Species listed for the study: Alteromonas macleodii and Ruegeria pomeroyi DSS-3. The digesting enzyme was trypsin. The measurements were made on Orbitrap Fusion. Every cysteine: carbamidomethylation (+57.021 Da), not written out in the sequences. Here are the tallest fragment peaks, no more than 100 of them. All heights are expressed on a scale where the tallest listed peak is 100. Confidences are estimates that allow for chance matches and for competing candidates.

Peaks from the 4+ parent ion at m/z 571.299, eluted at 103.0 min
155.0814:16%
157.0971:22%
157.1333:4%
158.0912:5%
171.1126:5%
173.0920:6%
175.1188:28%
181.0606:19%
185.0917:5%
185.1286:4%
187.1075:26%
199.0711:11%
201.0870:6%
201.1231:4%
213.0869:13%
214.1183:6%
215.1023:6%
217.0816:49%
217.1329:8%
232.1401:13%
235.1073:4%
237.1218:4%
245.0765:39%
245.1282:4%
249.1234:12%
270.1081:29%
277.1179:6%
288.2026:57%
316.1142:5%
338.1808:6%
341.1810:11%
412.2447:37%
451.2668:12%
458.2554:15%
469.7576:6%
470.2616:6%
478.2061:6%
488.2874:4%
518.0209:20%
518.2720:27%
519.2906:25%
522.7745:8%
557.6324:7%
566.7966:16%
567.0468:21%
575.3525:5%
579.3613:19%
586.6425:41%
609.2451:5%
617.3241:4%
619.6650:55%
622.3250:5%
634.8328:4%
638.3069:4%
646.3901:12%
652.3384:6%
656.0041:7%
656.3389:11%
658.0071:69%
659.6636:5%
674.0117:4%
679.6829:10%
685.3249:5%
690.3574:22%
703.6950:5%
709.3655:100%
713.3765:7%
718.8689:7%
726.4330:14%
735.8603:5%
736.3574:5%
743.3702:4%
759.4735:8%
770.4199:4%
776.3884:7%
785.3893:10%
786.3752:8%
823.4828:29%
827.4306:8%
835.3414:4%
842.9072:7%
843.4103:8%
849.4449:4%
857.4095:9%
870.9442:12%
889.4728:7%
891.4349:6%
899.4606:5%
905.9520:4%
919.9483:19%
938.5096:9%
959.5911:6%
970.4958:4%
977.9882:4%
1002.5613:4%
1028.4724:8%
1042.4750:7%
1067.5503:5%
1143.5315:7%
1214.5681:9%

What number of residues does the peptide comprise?
Residues: 21.

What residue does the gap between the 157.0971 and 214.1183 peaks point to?
gap=57.0212; residue=glycine (G); residue mass=57.0215

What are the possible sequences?
GVGPDVSDILREEAAREAELR, 99%

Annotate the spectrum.
155.0814,internal-GP
157.0971,b2
158.0912,y1-NH3
173.0920,internal-EA-CO
175.1188,y1
185.0917,internal-PD-CO
187.1075,internal-VS
201.0870,internal-EA
213.0869,internal-PD
214.1183,b3
215.1023,internal-DV
270.1081,internal-GPD
288.2026,y2
458.2554,y8++
488.2874,y4
518.0209,y18++++
518.2720,y18++++ M+1
519.2906,y13+++
522.7745,y9++
557.6324,y14+++
566.7966,prec-H2O++++
567.0468,prec-NH3++++
586.6425,y15+++
617.3241,y5
619.6650,y16+++
656.3389,y11-H2O++
658.0071,y17+++
690.3574,y18+++
709.3655,y19+++
713.3765,y12-NH3++
827.4306,y7-NH3
870.9442,y15-NH3++
977.9882,y17-NH3++
Likely co-fragmented peptide: DEATGERLDNLEDPFKLYR, 4+, precursor 571.03. Ions: b2 245.0765, b3 316.1142, y2 338.1808, y3 451.2668, y4 579.3613, y5 726.4330, y6 823.4828, y7 938.5096, y8 1067.5503, b11 1214.5681